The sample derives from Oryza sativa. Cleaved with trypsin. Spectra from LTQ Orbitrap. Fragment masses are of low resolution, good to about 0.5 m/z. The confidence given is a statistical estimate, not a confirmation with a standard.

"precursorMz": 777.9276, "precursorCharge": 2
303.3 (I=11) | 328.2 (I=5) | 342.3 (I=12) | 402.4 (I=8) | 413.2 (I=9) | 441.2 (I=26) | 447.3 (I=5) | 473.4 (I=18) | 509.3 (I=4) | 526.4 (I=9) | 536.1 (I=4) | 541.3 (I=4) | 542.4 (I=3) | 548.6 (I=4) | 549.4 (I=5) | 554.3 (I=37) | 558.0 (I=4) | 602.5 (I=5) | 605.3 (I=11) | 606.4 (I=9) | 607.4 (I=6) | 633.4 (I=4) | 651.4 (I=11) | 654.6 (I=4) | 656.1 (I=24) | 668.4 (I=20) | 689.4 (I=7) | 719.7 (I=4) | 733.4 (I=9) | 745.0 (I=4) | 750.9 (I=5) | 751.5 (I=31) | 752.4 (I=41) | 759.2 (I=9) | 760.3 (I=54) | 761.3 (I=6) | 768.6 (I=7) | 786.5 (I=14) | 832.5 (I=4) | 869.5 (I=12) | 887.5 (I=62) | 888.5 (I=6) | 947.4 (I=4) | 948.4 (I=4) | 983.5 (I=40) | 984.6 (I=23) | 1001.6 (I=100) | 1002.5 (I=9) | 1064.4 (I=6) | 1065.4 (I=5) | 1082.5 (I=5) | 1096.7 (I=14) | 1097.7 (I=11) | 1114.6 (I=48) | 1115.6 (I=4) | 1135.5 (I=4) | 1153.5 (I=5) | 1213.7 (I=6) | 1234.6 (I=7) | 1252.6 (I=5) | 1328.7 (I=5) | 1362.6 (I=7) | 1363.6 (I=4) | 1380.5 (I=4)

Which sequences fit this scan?
LLDVLNTPSEAVQR (confident, 99%)

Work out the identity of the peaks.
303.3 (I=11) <y2> | 328.2 (I=5) <unassigned> | 342.3 (I=12) <b3> | 402.4 (I=8) <y3> | 413.2 (I=9) <a4> | 441.2 (I=26) <b4> | 447.3 (I=5) <unassigned> | 473.4 (I=18) <y4> | 509.3 (I=4) <unassigned> | 526.4 (I=9) <a5> | 536.1 (I=4) <unassigned> | 541.3 (I=4) <unassigned> | 542.4 (I=3) <unassigned> | 548.6 (I=4) <unassigned> | 549.4 (I=5) <unassigned> | 554.3 (I=37) <b5> | 558.0 (I=4) <y10²⁺> | 602.5 (I=5) <y5> | 605.3 (I=11) <unassigned> | 606.4 (I=9) <unassigned> | 607.4 (I=6) <unassigned> | 633.4 (I=4) <unassigned> | 651.4 (I=11) <b6-NH3> | 654.6 (I=4) <unassigned> | 656.1 (I=24) <y12-H2O²⁺> | 668.4 (I=20) <b6> | 689.4 (I=7) <y6> | 719.7 (I=4) <unassigned> | 733.4 (I=9) <unassigned> | 745.0 (I=4) <unassigned> | 750.9 (I=5) <unassigned> | 751.5 (I=31) <b7-H2O> | 752.4 (I=41) <b7-NH3> | 759.2 (I=9) <unassigned> | 760.3 (I=54) <unassigned> | 761.3 (I=6) <unassigned> | 768.6 (I=7) <y7-H2O> | 786.5 (I=14) <y7> | 832.5 (I=4) <unassigned> | 869.5 (I=12) <y8-H2O> | 887.5 (I=62) <y8> | 888.5 (I=6) <y8 M+1> | 947.4 (I=4) <unassigned> | 948.4 (I=4) <unassigned> | 983.5 (I=40) <unassigned> | 984.6 (I=23) <unassigned> | 1001.6 (I=100) <y9> | 1002.5 (I=9) <y9 M+1> | 1064.4 (I=6) <unassigned> | 1065.4 (I=5) <unassigned> | 1082.5 (I=5) <b10> | 1096.7 (I=14) <y10-H2O> | 1097.7 (I=11) <y10-H2O M+1> | 1114.6 (I=48) <y10> | 1115.6 (I=4) <y10 M+1> | 1135.5 (I=4) <unassigned> | 1153.5 (I=5) <b11> | 1213.7 (I=6) <y11> | 1234.6 (I=7) <b12-H2O> | 1252.6 (I=5) <b12> | 1328.7 (I=5) <y12> | 1362.6 (I=7) <unassigned> | 1363.6 (I=4) <unassigned> | 1380.5 (I=4) <unassigned>